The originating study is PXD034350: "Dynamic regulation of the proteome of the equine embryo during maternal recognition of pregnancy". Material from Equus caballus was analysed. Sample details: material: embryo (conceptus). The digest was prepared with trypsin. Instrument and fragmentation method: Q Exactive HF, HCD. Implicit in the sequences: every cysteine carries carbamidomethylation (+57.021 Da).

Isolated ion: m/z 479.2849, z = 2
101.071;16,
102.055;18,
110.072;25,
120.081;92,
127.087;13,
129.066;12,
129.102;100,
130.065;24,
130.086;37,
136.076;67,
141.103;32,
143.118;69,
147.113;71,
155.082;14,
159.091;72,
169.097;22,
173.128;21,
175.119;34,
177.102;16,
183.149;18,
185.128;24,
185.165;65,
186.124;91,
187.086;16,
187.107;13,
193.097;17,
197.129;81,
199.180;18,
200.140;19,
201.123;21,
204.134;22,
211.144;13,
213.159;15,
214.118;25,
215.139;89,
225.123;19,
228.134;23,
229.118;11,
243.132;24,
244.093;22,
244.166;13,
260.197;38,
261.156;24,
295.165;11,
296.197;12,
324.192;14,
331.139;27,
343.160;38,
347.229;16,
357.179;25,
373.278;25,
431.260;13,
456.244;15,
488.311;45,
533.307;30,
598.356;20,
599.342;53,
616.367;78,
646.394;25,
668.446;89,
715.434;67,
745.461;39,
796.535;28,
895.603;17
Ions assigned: 147.113 [y1 +K]; 260.197 [y2 +L]; 373.278 [y3 +L]; 488.311 [y4 +D]; 616.367 [y5 +Q]; 715.434 [y6 +V]; 243.132 [b2 +EL]; 129.102 [y1-18]; 130.086 [y1-17]; 598.356 [y5-18]; 599.342 [y5-17]; 225.123 [b2-18]; 324.192 [b3-18]; 102.055 [a1]; 215.139 [a2]; 343.160 [int. VQD]; 357.179 [int. QDL]; 456.244 [int. LVQD]; 101.071 [immonium Q]
Peptide call: ELVQDLLK - very high
Modified residues: none | Formula: C43H76N10O14 | Precursor mass error: +1.0 ppm | Matched intensity: 37% | Cleavages seen: 6 of 7 | Organism: Equus caballus | Neutral mass: 956.555 Da | Stretches of unproven order: E1-L2